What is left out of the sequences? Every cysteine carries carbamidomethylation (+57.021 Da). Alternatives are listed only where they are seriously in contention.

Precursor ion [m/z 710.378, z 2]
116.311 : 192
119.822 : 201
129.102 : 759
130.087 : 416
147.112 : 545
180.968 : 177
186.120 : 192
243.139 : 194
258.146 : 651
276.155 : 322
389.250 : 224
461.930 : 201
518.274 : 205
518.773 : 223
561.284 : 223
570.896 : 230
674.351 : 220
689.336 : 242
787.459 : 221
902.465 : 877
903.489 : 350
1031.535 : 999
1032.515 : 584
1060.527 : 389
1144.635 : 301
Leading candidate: FRQEILDEIEK - 99%
Chemical formula: C63H102N16O21
Calculated monoisotopic mass: 1418.7405 Da
Backbone bonds with an ion: 7 of 10
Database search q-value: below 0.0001
Source protein: Isoleucine--tRNA ligase (ileS, Q04JB0)
Measured neutral mass: 1418.741 Da
Order taken from the database: F1-E4
Ion assignments:
- y1-H2O, 129.102
- y1-NH3, 130.087
- y1, 147.112
- y2-H2O, 258.146
- y2, 276.155
- y4, 518.274
- b4, 561.284
- b5, 674.351
- b6, 787.459
- b7, 902.465
- b8, 1031.535

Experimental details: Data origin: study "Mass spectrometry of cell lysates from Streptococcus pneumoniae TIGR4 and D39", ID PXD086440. Organisms in this study: Streptococcus pneumoniae TIGR4 and Streptococcus pneumoniae D39. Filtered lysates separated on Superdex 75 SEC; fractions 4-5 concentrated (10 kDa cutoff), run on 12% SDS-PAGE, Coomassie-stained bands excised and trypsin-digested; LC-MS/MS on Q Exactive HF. Proteins were digested with trypsin. Instrument | Q Exactive HF.